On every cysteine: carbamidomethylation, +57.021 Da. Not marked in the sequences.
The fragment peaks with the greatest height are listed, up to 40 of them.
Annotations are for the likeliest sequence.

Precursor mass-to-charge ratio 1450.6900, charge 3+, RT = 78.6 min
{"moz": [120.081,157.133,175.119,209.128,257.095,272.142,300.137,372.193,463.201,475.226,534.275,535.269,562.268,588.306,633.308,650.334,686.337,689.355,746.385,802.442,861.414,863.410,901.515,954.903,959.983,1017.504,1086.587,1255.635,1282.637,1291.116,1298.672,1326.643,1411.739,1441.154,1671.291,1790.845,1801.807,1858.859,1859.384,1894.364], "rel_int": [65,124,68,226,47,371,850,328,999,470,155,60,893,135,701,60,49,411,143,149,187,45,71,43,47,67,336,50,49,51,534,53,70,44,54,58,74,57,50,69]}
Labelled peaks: 120.08 is Imm-F | 175.12 is y1 | 272.14 is a2 | 300.14 is b2 | 463.20 is b3 | 475.23 is y4 | 534.28 is a4 | 562.27 is b4 | 588.31 is y5 | 633.31 is b5 | 689.36 is y6 | 746.39 is b6 | 802.44 is y7 | 861.41 is b7 | 901.52 is y8 | 959.98 is y17^2 | 1086.59 is y10 | 1298.67 is y12 | 1411.74 is y13 | 1859.38 is y34^2
Proposed sequence: [Delta:H(2)C(2)]-LCYVALDFENEM[Oxidation]ATAASSSSLEKSYELPDGQVITIGNER
Chance of being right: 40%
Observed mass: 4349.048 Da

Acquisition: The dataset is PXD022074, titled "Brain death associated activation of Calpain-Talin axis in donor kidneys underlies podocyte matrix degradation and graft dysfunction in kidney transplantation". This sample is of Homo sapiens origin. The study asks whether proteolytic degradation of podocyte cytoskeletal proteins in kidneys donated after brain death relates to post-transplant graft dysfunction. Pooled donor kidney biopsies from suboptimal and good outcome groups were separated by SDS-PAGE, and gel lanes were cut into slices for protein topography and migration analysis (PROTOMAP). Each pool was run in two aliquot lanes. Sample conditions: run type: fraction series; material: kidney cortex biopsy, pooled; fraction: gel slice 15. Digestion enzyme: trypsin. Instrument: Q Exactive HF.